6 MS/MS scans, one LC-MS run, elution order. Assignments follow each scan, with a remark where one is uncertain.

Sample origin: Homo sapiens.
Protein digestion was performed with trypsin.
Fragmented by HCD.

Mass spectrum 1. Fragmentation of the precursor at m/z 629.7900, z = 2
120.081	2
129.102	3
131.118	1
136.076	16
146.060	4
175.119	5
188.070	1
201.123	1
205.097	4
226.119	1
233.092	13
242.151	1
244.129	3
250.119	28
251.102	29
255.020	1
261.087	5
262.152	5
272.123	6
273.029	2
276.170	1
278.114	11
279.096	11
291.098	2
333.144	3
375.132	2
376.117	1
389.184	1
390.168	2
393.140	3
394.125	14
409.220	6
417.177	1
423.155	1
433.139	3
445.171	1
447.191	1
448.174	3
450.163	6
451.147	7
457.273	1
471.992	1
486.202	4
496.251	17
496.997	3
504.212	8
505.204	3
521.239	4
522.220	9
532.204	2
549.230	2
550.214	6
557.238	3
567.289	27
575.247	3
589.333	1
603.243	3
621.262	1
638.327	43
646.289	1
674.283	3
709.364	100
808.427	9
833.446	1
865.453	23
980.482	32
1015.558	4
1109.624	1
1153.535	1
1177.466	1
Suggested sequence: N(+0.98)YDGVAAASFSR, probability 98%
Theoretical neutral mass: 1257.5626 Da | Explained intensity: 73% | Cleavages seen: 10 of 11
Peak identities: F immonium (120.081); Y immonium (136.076); y1 (175.119); VAA internal (242.151); a2 (251.102); b2-H2O (261.087); y2 (262.152); DGV internal (272.123); b2 (279.096); b3-H2O (376.117); b3 (394.125); y3 (409.220); a4 (423.155); b4-H2O (433.139); b4 (451.147); y4 (496.251); a5 (522.220); b5-H2O (532.204); b5 (550.214); y5 (567.289); b6-H2O (603.243); y6 (638.327); b7-H2O (674.283); y7 (709.364); y8 (808.427); y9 (865.453); y10 (980.482)

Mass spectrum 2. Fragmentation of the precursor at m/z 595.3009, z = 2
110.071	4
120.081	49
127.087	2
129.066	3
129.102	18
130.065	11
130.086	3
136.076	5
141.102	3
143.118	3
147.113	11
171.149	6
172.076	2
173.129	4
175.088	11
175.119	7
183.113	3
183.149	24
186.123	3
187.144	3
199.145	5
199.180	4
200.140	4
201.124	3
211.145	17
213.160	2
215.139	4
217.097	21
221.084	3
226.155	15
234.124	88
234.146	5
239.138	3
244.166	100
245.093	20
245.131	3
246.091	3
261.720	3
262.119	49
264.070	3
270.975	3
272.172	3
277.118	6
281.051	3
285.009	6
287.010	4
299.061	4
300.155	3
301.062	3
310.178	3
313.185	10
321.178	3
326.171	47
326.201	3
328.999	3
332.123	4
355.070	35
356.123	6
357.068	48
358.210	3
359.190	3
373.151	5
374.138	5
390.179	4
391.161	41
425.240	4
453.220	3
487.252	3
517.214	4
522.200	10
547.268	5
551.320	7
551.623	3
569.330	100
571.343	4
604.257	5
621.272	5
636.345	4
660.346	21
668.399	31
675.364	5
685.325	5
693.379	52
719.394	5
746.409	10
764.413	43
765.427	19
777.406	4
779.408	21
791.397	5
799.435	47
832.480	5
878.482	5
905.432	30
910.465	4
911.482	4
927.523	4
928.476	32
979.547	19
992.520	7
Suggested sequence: NFQ(+0.98)MVPLDPK, probability 99%
Theoretical neutral mass: 1188.5849 Da | Explained intensity: 56% | Cleavages seen: 7 of 9
Peak identities: F immonium (120.081); y1-H2O (129.102); y1-NH3 (130.086); y1 (147.113); PL-CO internal (183.149); PL internal (211.145); y2-H2O (226.155); a2 (234.124); y2 (244.166); b2-NH3 (245.093); b2 (262.119); FQ(+0.98) internal (277.118); PLD internal (326.171); y3 (359.190); b3-H2O (373.151); b3-NH3 (374.138); b3 (391.161); VPLD internal (425.240); b4 (522.200); y5-H2O (551.320); y5 (569.330); b5 (621.272); y6 (668.399); y7 (799.435); y8-H2O (910.465); y8 (928.476)

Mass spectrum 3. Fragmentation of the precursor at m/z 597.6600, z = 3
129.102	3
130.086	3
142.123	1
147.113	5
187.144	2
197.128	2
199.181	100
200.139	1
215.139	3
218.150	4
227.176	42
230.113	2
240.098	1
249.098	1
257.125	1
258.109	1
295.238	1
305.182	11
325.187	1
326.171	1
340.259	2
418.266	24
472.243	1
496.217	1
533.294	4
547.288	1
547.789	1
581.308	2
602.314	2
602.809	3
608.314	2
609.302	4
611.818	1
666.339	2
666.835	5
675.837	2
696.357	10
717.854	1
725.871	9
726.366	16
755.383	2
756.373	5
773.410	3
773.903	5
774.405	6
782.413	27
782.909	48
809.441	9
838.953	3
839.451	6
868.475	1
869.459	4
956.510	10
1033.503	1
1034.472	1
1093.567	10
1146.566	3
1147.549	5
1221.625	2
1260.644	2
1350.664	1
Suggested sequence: IIITQ(+0.98)QHFIYDISAK, probability 75%; IIITQQ(+0.98)HFIYDISAK, probability 20%
The site of the modification is ambiguous.
Peak identities for the first candidate: y1-H2O (129.102); y1-NH3 (130.086); y1 (147.113); IT-CO internal (187.144); IT-H2O internal (197.128); a2 (199.181); y2-H2O (200.139); IT internal (215.139); y2 (218.150); b2 (227.176); Q(+0.98)Q-CO internal (230.113); Q(+0.98)Q internal (258.109); y3 (305.182); b3 (340.259); y4 (418.266); ITQ(+0.98)Q internal (472.243); TQ(+0.98)QH internal (496.217); y5 (533.294); y9++ (547.288); y9++ isotope (547.789); y10-H2O++ (602.314); y10-NH3++ (602.809); y11-H2O++ (666.835); y11++ (675.837); y6 (696.357); y12-NH3++ (717.854); y12++ (726.366); y13-H2O++ (773.903); y13-H2O++ isotope (774.405); y13++ (782.909); y7 (809.441); y14++ (839.451); y8 (956.510); y9 (1093.567); y10 (1221.625); y11 (1350.664)

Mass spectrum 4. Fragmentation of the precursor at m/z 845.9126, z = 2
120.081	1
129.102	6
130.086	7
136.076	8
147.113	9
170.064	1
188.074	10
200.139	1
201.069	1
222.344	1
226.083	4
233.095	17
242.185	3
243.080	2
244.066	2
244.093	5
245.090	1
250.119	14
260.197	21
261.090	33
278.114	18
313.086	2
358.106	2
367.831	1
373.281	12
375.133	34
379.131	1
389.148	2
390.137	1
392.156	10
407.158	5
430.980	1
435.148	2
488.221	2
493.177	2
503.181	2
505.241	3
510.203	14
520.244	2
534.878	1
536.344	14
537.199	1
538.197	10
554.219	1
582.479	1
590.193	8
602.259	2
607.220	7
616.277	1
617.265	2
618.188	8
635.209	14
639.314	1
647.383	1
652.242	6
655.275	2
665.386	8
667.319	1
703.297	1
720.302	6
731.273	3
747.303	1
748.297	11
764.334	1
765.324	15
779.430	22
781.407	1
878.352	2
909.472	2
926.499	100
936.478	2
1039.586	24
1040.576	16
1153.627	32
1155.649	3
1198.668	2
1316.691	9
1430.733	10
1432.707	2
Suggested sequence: MENYNIFNEYILK, probability 99%
Theoretical neutral mass: 1689.8072 Da | Explained intensity: 82% | Cleavages seen: 11 of 12
Peak identities: F immonium (120.081); y1-H2O (129.102); y1-NH3 (130.086); Y immonium (136.076); y1 (147.113); EN-H2O internal (226.083); a2 (233.095); y2-H2O (242.185); b2-H2O (243.080); EN internal (244.093); NY-CO internal (250.119); y2 (260.197); b2 (261.090); NY internal (278.114); b3-NH3 (358.106); y3 (373.281); b3 (375.133); ENY-H2O internal (389.148); NYN internal (392.156); ENY internal (407.158); NYNI internal (505.241); a4 (510.203); NEYI internal (520.244); y4 (536.344); b4 (538.197); b5-NH3 (635.209); y5-H2O (647.383); b5 (652.242); y5 (665.386); b6-NH3 (748.297); b6 (765.324); y6 (779.430); y7-NH3 (909.472); y7 (926.499); y8 (1039.586); y9 (1153.627); y10 (1316.691); y11 (1430.733)

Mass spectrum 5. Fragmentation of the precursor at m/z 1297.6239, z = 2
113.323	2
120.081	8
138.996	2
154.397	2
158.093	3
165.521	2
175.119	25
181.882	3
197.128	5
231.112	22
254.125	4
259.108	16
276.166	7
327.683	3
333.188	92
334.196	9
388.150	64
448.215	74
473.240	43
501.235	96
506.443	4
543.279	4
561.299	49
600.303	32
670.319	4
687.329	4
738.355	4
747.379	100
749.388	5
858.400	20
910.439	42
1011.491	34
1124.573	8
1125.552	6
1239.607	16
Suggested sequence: (-17.03)-QFEIVSNGPADTLDLTYWIDGTR, probability 99%
Theoretical neutral mass: 2593.2336 Da | Explained intensity: 93% | Cleavages seen: 16 of 22
Peak identities: F immonium (120.081); y1-NH3 (158.093); y1 (175.119); a2 (231.112); b2 (259.108); y2 (276.166); y3 (333.188); b3 (388.150); y4 (448.215); a4 (473.240); b4 (501.235); y5 (561.299); b5 (600.303); b6 (687.329); y6 (747.379); b8 (858.400); y7 (910.439); y8 (1011.491); y9 (1124.573); y10 (1239.607)

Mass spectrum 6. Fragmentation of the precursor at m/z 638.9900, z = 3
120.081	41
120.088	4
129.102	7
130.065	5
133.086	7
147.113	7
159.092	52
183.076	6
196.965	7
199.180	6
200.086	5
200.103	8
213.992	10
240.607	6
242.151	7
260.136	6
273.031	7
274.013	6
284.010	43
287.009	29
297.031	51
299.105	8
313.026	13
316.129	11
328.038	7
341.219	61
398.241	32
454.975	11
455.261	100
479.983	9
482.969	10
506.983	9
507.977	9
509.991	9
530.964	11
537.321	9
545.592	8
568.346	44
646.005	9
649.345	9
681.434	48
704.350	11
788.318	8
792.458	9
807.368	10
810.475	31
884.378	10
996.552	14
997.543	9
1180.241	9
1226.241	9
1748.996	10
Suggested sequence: VSNDN(+0.98)QFLWELIGGPPK, probability 40%; VSN(+0.98)DNQFLWELIGGPPK, probability 30%; VSNDNQ(+0.98)FLWELIGGPPK, probability 25%
The site of the modification is ambiguous.
Peak identities for the first candidate: F immonium (120.081); y1-H2O (129.102); y1 (147.113); W immonium (159.092); WE internal (316.129); y3 (341.219); y4 (398.241); y5 (455.261); y6 (568.346); y7 (681.434); b7-H2O (788.318); y8-H2O (792.458); y8 (810.475); y9 (996.552)